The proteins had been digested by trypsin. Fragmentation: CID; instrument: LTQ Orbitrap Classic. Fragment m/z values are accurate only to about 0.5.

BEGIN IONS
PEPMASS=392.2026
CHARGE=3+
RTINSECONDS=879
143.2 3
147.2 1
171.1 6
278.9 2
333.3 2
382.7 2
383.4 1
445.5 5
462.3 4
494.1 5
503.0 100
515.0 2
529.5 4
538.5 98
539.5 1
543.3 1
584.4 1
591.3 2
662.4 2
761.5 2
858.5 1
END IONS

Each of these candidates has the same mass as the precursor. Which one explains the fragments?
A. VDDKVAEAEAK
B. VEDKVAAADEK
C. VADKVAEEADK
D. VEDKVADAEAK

Option: C; peptide: VADKVAEEADK. The counts of b and y ions that match are 4 for A, 4 for B, 12 for C and 3 for D.

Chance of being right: 0.99
Peak assignments:
143.2: a2
147.2: y1
171.1: b2
333.3: y3
445.5: y8 2+
462.3: y4
494.1: y9-H2O 2+
503.0: y9 2+
515.0: b10 2+
529.5: y10-H2O 2+
538.5: y10 2+
584.4: b6
591.3: y5
662.4: y6
761.5: y7